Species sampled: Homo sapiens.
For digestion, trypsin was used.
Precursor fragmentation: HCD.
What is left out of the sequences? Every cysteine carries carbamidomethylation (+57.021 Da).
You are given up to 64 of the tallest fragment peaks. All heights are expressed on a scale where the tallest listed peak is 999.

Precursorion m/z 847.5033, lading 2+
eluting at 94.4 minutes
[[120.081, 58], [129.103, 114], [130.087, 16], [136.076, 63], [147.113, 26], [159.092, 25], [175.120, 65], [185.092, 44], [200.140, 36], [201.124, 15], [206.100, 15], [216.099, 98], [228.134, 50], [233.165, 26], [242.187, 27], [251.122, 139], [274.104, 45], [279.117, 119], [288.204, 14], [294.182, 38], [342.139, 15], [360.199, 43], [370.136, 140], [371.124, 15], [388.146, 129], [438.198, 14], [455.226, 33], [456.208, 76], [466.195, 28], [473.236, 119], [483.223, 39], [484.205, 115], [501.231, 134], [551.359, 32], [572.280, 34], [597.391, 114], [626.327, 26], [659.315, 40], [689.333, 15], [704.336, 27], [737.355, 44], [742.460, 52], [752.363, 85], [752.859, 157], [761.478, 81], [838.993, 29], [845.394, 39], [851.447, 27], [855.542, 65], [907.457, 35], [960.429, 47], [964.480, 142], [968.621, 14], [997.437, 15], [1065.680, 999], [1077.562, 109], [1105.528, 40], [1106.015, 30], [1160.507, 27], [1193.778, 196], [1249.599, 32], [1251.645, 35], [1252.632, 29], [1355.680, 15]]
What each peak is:
175.120,y(1)
288.204,y(2)
742.460,y(6)
855.542,y(7)
968.621,y(8)
1065.680,y(9)
1193.778,y(10)
597.391,y(10)++
761.478,y(13)++
274.104,b(3)
388.146,b(4)
501.231,b(5)
370.136,b(4)-H2O
371.124,b(4)-NH3
483.223,b(5)-H2O
484.205,b(5)-NH3
473.236,a(5)
838.993,p-NH3++
200.140,internal NI-CO
216.099,internal TN
228.134,internal NI
242.187,internal IK
551.359,internal PILQV
Leading candidate: GDTNIKPILQVINIR
Confidence: 0.99
Competing matches: none close
Calculated mass: 1692.9887 Da; Share of listed intensity explained: 57%; Protein match: Replication protein A 70 kDa DNA-binding subunit (RPA1, P27694); Organism: Homo sapiens; Residues the ladder does not order: G1-D2, Q10-N13